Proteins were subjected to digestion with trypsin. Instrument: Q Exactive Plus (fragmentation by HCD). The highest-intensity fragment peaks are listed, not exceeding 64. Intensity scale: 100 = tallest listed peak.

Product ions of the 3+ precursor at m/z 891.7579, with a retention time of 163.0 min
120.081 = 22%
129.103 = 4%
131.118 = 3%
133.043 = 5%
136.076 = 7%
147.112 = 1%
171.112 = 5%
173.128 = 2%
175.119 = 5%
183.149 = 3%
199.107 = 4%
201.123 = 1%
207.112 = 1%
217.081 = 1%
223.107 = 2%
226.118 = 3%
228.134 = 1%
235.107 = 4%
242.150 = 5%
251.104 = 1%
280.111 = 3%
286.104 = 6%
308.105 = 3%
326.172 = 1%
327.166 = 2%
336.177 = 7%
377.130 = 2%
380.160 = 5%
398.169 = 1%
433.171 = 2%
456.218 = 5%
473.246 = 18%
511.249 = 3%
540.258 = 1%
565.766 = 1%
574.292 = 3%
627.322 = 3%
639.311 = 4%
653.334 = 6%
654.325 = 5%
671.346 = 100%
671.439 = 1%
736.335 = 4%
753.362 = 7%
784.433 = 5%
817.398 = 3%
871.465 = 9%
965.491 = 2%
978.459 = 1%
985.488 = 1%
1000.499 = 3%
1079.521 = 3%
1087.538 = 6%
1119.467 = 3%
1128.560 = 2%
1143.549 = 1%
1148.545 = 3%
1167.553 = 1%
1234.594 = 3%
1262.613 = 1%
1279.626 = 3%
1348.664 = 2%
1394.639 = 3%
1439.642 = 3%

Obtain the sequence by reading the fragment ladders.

Neutral mass 2672.252 Da (precursor m/z 891.7579, 3+).

y ions read from the C-terminal end; the starting point is water plus a proton (19.018):
y1 175.119: +156.101 = R
y 473.246: +298.127 = a stretch of undetermined residues
y 574.292: +101.046 = T
y 671.346: +97.054 = P
y 784.433: +113.087 = L/I
y 871.465: +87.032 = S
y 1000.499: +129.034 = E
y 1087.538: +87.039 = S
y 1234.594: +147.056 = F
y 1394.639: +160.045 = C(+57.02)
Whole peptide (MH+) minus the last y ion: 1278.62 = a stretch of undetermined residues

b series, reading in from the N-terminus, initial value a proton (1.007):
b2 251.104: +250.097 = possibly S + Y
b3 398.169: +147.065 = F
b4 511.249: +113.080 = L/I
b5 639.311: +128.062 = Q
b6 753.362: +114.051 = N
b8 978.459: +225.097 = possibly P + Q
b9 1079.521: +101.062 = T
b11 1279.626: +200.105 = possibly L/I + S, or T + V
b12 1439.642: +160.016 = C(+57.02)

Putting the steps together: [250.097 Da]FLQN[225.097 Da]T[200.105 Da]C[+57.0215]FSESLPT[298.127 Da]R. This is not a full sequence. Any L could be I.

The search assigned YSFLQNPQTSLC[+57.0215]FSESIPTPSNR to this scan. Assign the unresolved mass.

The gap of 250.097 is YS, calculated 250.095.
The gap of 225.097 is PQ, calculated 225.111.
The gap of 200.105 is SL, calculated 200.116.
The gap of 298.127 is PSN, calculated 298.128.
Peptide mass: 2672.254 Da (calculated).

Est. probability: 99%
Fragment assignments: y1 at 175.119; y4 at 473.246; y5 at 574.292; y6 at 671.346; y6^2 at 336.177; y7 at 784.433; y8 at 871.465; y9 at 1000.499; y10 at 1087.538; y11 at 1234.594; y12 at 1394.639; b2 at 251.104; b3 at 398.169; b4 at 511.249; b5 at 639.311; b6 at 753.362; b8 at 978.459; b9 at 1079.521; b11 at 1279.626; b12 at 1439.642; y4-NH3 at 456.218; y6-H2O at 653.334; y6-NH3 at 654.325; y6-H2O^2 at 327.166; b3-H2O at 380.160; b6-NH3 at 736.335; b10-H2O at 1148.545; b11-NH3 at 1262.613; a2 at 223.107; internal-PT-CO at 171.112; internal-SL-CO at 173.128; internal-PT at 199.107; internal-SL at 201.123; internal-SF-CO at 207.112; internal-SE at 217.081; internal-PQ at 226.118; internal-SF at 235.107; internal-LQ at 242.150; internal-C[+57.0215]F-CO at 280.111; internal-C[+57.0215]F at 308.105; immonium F at 120.081; immonium C(cam) at 133.043; immonium Y at 136.076